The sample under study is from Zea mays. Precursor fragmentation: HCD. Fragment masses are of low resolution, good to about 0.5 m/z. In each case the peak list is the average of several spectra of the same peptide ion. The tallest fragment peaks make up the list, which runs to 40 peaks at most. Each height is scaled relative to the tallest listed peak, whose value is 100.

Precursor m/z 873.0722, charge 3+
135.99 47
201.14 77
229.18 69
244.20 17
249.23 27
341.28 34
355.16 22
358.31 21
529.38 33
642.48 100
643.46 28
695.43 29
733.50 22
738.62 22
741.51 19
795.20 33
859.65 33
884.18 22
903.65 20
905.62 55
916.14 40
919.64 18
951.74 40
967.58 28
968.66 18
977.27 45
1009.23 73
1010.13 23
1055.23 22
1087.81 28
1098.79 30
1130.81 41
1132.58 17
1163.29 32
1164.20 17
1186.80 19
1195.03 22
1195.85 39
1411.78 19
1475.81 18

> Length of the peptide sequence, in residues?
Residue count: 23.

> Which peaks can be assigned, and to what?
201.14 is a2 | 1009.23 is y17²⁺ | 229.18 is b2 | 1130.81 is y20²⁺ | 916.14 is y15²⁺ | 951.74 is y16²⁺ | 795.20 is y13²⁺ | 529.38 is y4 | 859.65 is y14²⁺ | 967.58 is y8 | 738.62 is y12²⁺ | 1195.03 is y21²⁺ | 733.50 is y6 | 358.31 is b3 | 968.66 is y8 13C | 1475.81 is y12

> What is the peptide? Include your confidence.
VEESGVDALEINFSC[Carbamidomethyl]PHGM[Oxidation]PERK
Certainty: very strong

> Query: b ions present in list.
b2 and b3.

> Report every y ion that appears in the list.
y4, y6, y8, y12, y13, y14, y15, y16, y17, y20 and y21.